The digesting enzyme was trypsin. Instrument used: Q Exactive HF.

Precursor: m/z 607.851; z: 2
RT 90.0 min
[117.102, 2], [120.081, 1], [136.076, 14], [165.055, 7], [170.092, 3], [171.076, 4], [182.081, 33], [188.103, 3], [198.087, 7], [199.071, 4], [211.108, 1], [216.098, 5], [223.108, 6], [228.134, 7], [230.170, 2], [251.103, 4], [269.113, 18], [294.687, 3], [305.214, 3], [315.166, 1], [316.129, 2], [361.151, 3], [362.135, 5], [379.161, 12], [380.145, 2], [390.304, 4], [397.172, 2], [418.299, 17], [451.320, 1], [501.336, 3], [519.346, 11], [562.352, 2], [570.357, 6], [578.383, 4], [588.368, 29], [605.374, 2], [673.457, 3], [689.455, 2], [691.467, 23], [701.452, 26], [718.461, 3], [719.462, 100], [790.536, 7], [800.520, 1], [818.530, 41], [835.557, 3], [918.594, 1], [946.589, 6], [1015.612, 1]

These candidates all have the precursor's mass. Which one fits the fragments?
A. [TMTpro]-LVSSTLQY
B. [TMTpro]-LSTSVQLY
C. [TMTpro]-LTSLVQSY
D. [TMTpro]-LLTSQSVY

The answer is [TMTpro]-LTSLVQSY, option C.

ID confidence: almost certain, 99%
Fragment ions: 182.081 y1 | 269.113 y2 | 397.172 y3 | 418.299 b1 | 519.346 b2 | 719.462 b4 | 818.530 b5 | 946.589 b6 | 251.103 y2-H2O | 379.161 y3-H2O | 380.145 y3-NH3 | 501.336 b2-H2O | 588.368 b3-H2O | 701.452 b4-H2O | 800.520 b5-H2O | 1015.612 b7-H2O | 390.304 a1 | 578.383 a3 | 691.467 a4 | 790.536 a5 | 918.594 a6 | 188.103 internal-QS-CO | 198.087 internal-QS-H2O | 216.098 internal-QS | 228.134 internal-VQ | 315.166 internal-VQS | 136.076 Y immonium | 305.214 intact tag